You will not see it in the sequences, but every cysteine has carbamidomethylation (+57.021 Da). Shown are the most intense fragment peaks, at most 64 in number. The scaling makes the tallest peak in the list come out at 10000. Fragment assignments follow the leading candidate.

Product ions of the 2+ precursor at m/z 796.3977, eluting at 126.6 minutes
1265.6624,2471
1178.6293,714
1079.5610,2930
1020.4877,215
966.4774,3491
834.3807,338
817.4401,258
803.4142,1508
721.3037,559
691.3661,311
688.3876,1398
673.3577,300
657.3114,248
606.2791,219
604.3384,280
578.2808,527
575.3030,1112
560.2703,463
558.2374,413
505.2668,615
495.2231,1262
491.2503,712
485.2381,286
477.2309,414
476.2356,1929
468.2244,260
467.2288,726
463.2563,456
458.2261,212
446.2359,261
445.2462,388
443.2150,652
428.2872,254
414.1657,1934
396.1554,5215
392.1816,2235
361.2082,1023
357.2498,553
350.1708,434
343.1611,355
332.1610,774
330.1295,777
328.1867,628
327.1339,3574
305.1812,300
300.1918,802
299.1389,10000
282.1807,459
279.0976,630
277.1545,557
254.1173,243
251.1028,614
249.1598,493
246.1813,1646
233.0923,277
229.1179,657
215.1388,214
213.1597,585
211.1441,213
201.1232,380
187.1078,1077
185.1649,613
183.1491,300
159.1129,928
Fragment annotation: y(2) +VK 246.1813 | y(3) +D 361.2082 | y(4) +D 476.2356 | y(5) +V 575.3030 | y(6) +L 688.3876 | y(7) +D 803.4142 | y(8) +Y 966.4774 | y(9) +I 1079.5610 | y(10) +V 1178.6293 | y(11) +S 1265.6624 | b(2) +YY 327.1339 | b(3) +S 414.1657 | y(4)-H2O 458.2261 | b(3)-H2O 396.1554 | b(4)-H2O 495.2231 | a(2) 299.1389 | internal SV-CO 159.1129 | internal VI-CO 185.1649 | internal SV 187.1078 | internal DL-CO 201.1232 | internal VI 213.1597 | internal DL 229.1179 | internal YS-H2O 233.0923 | internal IY-CO 249.1598 | internal YS 251.1028 | internal IY 277.1545 | internal YD 279.0976 | internal SVI-H2O 282.1807 | internal SVI 300.1918 | internal DLV 328.1867 | internal VDD 330.1295 | internal YSV-H2O 332.1610 | internal YSV 350.1708 | internal IYD 392.1816 | internal DLVD 443.2150 | internal YSVI 463.2563 | internal VIYD 491.2503 | internal IYDL 505.2668
Match: YYSVIYDLVDDVK (very strong, 99%)
Mods: none | Formula: C75H110N14O24 | Calculated monoisotopic mass: 1590.7817 Da | Mass error: -0.6 ppm | Matched intensity: 86% | Backbone bonds with an ion: 10 of 12 | Protein: Translation initiation factor IF-2 (infB, Q5LWL4) | Residues whose order the peaks leave open: V12-K13

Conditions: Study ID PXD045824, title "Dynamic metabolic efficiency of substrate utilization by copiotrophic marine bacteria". Species in the dataset: Alteromonas macleodii and Ruegeria pomeroyi DSS-3. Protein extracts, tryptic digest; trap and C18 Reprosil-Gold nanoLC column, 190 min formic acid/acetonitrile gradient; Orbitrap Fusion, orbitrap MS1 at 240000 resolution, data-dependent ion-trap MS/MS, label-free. Sample conditions: strain: DSS-3; material: cells; medium: acetate. Digested with trypsin. Mass spectrometer: Orbitrap Fusion.